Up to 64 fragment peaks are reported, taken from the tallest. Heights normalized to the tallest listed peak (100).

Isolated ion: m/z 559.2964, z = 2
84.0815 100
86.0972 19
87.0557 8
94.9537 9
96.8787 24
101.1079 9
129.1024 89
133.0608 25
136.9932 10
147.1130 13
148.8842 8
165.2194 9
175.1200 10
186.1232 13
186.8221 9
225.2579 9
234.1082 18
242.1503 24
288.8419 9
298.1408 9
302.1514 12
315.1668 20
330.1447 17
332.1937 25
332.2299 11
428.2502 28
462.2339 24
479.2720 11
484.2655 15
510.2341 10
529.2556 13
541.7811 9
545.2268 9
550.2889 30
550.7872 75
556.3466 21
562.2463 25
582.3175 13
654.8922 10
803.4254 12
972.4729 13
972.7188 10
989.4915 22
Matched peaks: 84.0815 -> immonium K-NH3; 86.0972 -> immonium L/I; 87.0557 -> immonium N; 101.1079 -> a(1); 133.0608 -> y(1); 186.1232 -> b(2); 234.1082 -> y(2); 298.1408 -> b(3)-NH3; 315.1668 -> b(3); 428.2502 -> b(4); 484.2655 -> b(10)-H2O++; 550.2889 -> precursor-H2O++; 550.7872 -> precursor-NH3++; 556.3466 -> b(5); 562.2463 -> y(6); 803.4254 -> y(8); 989.4915 -> y(10)
Peptide matches:
  KGEIKPSSGTN (almost certain)
Formula: C46H80N14O18 | Matched intensity: 53% | Bond coverage: 7 of 10 | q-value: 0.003 | Protein: 5'-3' exoribonuclease 1 (XRN1, P22147) | Protein positions: 1494-1504 | Protein's organism: Saccharomyces cerevisiae | Order taken from the database: P6-G9

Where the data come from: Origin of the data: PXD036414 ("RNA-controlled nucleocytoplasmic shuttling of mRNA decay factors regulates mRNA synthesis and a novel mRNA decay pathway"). The sample was sourced from Saccharomyces cerevisiae. Recorded for this sample: treatment: anti-FLAG pull-down (bait Xrn1-FLAG); extract: SDS-PAGE in-gel tryptic digest. Digestion was done with trypsin. Tandem mass spectra were obtained on Q Exactive by means of HCD fragmentation.